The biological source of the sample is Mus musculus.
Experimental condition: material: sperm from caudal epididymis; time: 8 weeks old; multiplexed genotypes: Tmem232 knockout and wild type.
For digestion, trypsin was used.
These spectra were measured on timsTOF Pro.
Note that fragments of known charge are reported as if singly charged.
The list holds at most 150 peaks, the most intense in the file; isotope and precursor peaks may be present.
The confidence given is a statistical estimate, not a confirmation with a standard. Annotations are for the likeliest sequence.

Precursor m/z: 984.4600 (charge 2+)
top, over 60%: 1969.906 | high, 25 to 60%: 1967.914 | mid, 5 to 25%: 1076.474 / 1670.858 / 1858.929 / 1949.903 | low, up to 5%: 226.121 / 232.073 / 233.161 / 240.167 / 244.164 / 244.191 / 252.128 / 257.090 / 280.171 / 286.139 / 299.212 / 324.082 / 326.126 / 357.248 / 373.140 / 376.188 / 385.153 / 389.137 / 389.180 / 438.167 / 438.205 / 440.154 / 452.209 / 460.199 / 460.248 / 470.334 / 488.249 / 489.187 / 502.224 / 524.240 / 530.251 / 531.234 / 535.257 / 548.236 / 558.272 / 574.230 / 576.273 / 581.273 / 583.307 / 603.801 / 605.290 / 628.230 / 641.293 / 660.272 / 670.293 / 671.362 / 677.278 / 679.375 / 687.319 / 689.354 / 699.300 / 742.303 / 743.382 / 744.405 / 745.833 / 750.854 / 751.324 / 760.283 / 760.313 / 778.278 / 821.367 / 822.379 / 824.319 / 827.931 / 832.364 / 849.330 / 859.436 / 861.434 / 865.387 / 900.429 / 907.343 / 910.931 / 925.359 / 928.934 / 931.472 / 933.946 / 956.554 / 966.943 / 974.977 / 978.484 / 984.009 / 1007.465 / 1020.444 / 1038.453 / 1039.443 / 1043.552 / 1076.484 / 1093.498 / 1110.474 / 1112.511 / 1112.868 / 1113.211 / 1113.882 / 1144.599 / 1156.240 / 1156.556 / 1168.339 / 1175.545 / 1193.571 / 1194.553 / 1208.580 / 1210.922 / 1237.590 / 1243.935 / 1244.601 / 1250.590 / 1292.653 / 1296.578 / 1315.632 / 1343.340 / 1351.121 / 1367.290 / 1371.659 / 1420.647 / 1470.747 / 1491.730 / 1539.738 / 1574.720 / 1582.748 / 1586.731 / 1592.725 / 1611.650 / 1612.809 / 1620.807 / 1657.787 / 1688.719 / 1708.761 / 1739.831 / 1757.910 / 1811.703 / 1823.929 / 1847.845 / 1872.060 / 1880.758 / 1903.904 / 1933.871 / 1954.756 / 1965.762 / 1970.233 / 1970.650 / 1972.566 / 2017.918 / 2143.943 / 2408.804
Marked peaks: y2 +PK 244.164 | y3 +L 357.248 | y4 +L 470.334 | y6 +C(cam)N 744.405 | y7 +D 859.436 | y9 +LA 1043.552 | y10 +T 1144.599 | y14 1592.725 | y16 2+ +LD 910.931 | b3 +FLD 376.188 | b5 +GD 548.236 | b6 +E 677.278 | b7 +M(ox) 824.319 | b8 +T 925.359 | b9 +L 1038.453 | b14 1611.650 | y14-H2O 1574.720 | b7-CH4SO 760.313 | b8-H2O 907.343 | b9-H2O 1020.444 | a2 233.161 | precursor 1967.914
Possible sequences:
1. FLDGDEM(ox)TLADC(cam)NLLPK (prob. 90%)
PTMs: oxidation on M7 and carbamidomethylation on C12; Chemical formula: C84H134N20O30S2; Calculated mass: 1966.9016 Da; Share of listed intensity explained: 27%; Protein: Chloride intracellular channel protein 4 (Clic4, Q9QYB1); Species: Mus musculus